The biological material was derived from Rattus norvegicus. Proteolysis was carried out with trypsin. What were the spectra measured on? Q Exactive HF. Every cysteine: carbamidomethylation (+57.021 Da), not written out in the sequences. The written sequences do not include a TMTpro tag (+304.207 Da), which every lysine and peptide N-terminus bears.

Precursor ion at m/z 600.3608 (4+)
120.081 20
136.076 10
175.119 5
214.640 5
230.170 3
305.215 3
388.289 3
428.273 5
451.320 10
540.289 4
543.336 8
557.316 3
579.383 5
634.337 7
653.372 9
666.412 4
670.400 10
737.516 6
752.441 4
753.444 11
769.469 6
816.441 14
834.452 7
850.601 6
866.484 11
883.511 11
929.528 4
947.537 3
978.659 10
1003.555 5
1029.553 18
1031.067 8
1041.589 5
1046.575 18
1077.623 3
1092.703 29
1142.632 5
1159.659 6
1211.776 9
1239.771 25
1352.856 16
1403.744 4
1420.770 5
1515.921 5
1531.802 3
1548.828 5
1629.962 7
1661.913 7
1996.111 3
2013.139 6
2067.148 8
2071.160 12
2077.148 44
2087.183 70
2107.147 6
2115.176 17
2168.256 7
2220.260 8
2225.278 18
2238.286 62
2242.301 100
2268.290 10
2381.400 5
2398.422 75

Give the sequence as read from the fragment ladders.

For precursor m/z 600.3608 and charge 4+: neutral mass 2397.414 Da.

y series, read from the C-terminus, beginning at water plus a proton (19.018):
y1 175.119: +156.101 = R
y3 428.273: +253.154 = a gap that could be P + R
y4 557.316: +129.043 = E
y5 670.400: +113.084 = L/I
y6 769.469: +99.069 = V
y7 883.511: +114.042 = N
y8 1046.575: +163.064 = Y
y9 1159.659: +113.084 = L/I
y11 1420.770: +261.111 = a gap that could be F + N
y12 1548.828: +128.058 = Q
y13 1661.913: +113.085 = L/I
Delta mass, final y ion to intact peptide (MH+): 736.51 = K(+304.21) with the terminal +304.21

b ladder from the N-terminus, baseline proton = 1.007:
b1 737.516: +736.509 = K(+304.21) with the terminal +304.21
b2 850.601: +113.085 = L/I
b3 978.659: +128.058 = Q
b4 1092.703: +114.044 = N
b5 1239.771: +147.068 = F
b6 1352.856: +113.085 = L/I
b7 1515.921: +163.065 = Y
b8 1629.962: +114.041 = N

The steps fix KLQNFLYNVLE[253.154 Da]R, where a mass stands for residues that they leave open. Each L may be isoleucine.

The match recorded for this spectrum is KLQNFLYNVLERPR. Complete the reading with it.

RP weighs 253.154, for the gap of 253.154.
Whole peptide: calculated 2397.414 Da, measured 2397.414.

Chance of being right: 99%
Fragment assignments: Imm-F 120.081 | Imm-Y 136.076 | y1 175.119 | y3(2+) 214.640 | tag ion 305.215 | y3 428.273 | y4-NH3 540.289 | y4 557.316 | y5-NH3 653.372 | y5 670.400 | b1 737.516 | y6-NH3 752.441 | y6 769.469 | b2 850.601 | y7-NH3 866.484 | y7 883.511 | b3 978.659 | y8-NH3 1029.553 | y8 1046.575 | b4 1092.703 | y9-NH3 1142.632 | y9 1159.659 | a5 1211.776 | b5 1239.771 | b6 1352.856 | y11-NH3 1403.744 | y11 1420.770 | b7 1515.921 | y12-NH3 1531.802 | y12 1548.828 | b8 1629.962 | y13 1661.913 | parent 2398.422